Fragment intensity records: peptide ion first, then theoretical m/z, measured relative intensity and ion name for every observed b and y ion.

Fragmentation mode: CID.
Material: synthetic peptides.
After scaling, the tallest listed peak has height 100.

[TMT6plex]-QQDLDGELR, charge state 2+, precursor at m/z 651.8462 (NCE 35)
288.203 51 y2
358.229 7 b1
474.267 79 y4
486.287 4 b2
589.294 2 y5
601.314 63 b3
702.378 54 y6
714.398 6 b4
817.405 4 y7
829.425 100 b5
886.447 5 b6
945.464 7 y8
1015.489 59 b7
1128.573 9 b8

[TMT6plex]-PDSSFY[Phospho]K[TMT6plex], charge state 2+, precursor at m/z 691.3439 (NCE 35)
376.276 27 y1
442.250 100 b2
528.236 4 y6 2+
529.282 13 b3
616.314 12 b4
619.305 15 y2
763.382 6 b5
766.374 12 y3
853.406 15 y4
940.438 69 y5
1006.412 11 b6
1055.465 4 y6

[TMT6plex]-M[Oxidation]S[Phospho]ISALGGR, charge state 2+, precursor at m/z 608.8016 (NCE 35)
289.162 3 y3
377.206 2 b1
402.246 3 y4
473.283 4 y5
544.204 5 b2
560.315 100 y6
657.288 1 b3
673.399 12 y7
815.357 1 b5
840.398 1 y8
928.441 3 b6
1042.484 1 b8

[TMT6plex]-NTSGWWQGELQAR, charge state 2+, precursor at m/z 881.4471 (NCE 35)
337.185 2 y6 2+
344.213 30 b1
374.215 4 y3
401.214 8 y7 2+
445.261 34 b2
487.299 44 y4
532.293 19 b3
587.294 4 y9 2+
589.314 27 b4
616.341 7 y5
659.320 2 y11 2+
673.363 55 y6
709.844 4 y12 2+
775.394 100 b5
801.421 33 y7
961.473 55 b6
987.501 83 y8
1089.531 60 b7
1146.553 22 b8
1173.580 19 y9
1230.601 58 y10
1275.596 62 b9
1317.633 48 y11
1388.680 31 b10
1418.681 54 y12
1516.738 16 b11
1587.775 19 b12

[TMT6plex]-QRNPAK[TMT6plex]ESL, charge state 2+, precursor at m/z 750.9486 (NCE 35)
358.229 5 b1
514.330 15 b2
572.338 3 y8 2+
577.364 41 b6 2+
628.373 23 b3
641.885 100 b7 2+
685.401 29 b8 2+
705.434 15 y4
725.426 2 b4
776.472 3 y5
796.463 6 b5
873.524 36 y6
987.567 21 y7
1143.668 4 y8

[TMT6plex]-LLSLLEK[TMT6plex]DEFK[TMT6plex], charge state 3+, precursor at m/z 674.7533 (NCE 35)
343.254 42 b1
376.276 20 y1
456.338 31 b2
523.344 46 y2
543.370 24 b3
562.839 100 y5 2+
627.361 24 y6 2+
628.423 45 b7 2+
652.387 89 y3
656.454 22 b4
683.903 27 y7 2+
685.937 96 b8 2+
740.445 20 y8 2+
750.458 68 b9 2+
767.414 27 y4
769.539 23 b5
783.961 87 y9 2+
823.992 15 b10 2+
840.503 75 y10 2+
898.581 38 b6
1124.672 5 y5
1253.714 3 y6
1255.839 1 b7
1366.798 2 y7
1370.866 3 b8
1499.909 2 b9

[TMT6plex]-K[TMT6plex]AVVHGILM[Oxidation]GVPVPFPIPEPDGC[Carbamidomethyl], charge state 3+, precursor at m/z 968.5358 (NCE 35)
448.150 15 y4
582.387 1 b7 2+
638.929 2 b8 2+
674.245 32 y6
712.447 2 b9 2+
740.957 4 b10 2+
790.492 40 b11 2+
839.018 1 b12 2+
856.602 3 b4
884.382 11 y8
888.552 30 b13 2+
937.079 1 b14 2+
1010.613 24 b15 2+
1115.681 100 b17 2+
1128.503 16 y10
1228.729 25 b19 2+
1324.624 7 y12
1579.976 4 b11
1776.097 1 b13

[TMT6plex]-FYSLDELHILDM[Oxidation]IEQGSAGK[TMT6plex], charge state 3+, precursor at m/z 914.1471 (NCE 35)
376.276 37 y1
377.239 10 b1
433.297 25 y2
504.334 16 y3
540.302 5 b2
583.308 2 y9 2+
591.366 27 y4
617.819 83 b8 2+
627.334 4 b3
640.821 2 y10 2+
648.388 58 y5
674.361 62 b9 2+
697.363 8 y11 2+
730.903 39 b10 2+
740.418 8 b4
753.905 7 y12 2+
776.446 29 y6
788.416 100 b11 2+
822.435 15 y13 2+
855.445 31 b5
861.934 55 b12 2+
878.977 19 y14 2+
905.489 26 y7
918.476 7 b13 2+
943.498 6 y15 2+
982.997 63 b14 2+
984.488 54 b6
1001.012 4 y16 2+
1018.573 21 y8
1047.027 56 b15 2+
1057.554 2 y17 2+
1075.537 28 b16 2+
1097.572 52 b7
1101.070 4 y18 2+
1119.053 18 b17 2+
1154.572 15 b18 2+
1165.608 23 y9
1183.083 15 b19 2+
1234.631 12 b8
1280.635 16 y10
1347.715 8 b9
1393.719 25 y11
1460.799 2 b10
1506.803 4 y12
1575.826 4 b11

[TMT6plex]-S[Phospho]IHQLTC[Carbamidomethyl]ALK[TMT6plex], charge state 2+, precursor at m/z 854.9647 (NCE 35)
376.276 75 y1
397.169 14 b1
411.241 1 y5 2+
444.731 3 b5 2+
467.783 3 y6 2+
489.360 42 y2
495.255 2 b6 2+
510.253 4 b2
531.813 8 y7 2+
560.397 37 y3
575.270 3 b7 2+
600.342 14 y8 2+
610.788 5 b8 2+
647.312 25 b3
656.884 6 y9 2+
667.331 61 b9 2+
720.428 60 y4
775.370 33 b4
821.475 100 y5
888.454 19 b5
934.559 66 y6
989.502 8 b6
1062.618 56 y7
1149.532 2 b7
1199.677 81 y8
1220.570 12 b8
1312.761 45 y9
1333.654 40 b9

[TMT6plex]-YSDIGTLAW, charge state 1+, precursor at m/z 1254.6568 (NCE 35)
393.234 5 b1
480.266 8 b2
595.292 100 b3
660.372 2 y6
708.377 30 b4
765.398 22 b5
862.430 9 y8
866.446 39 b6
979.530 58 b7
1050.567 88 b8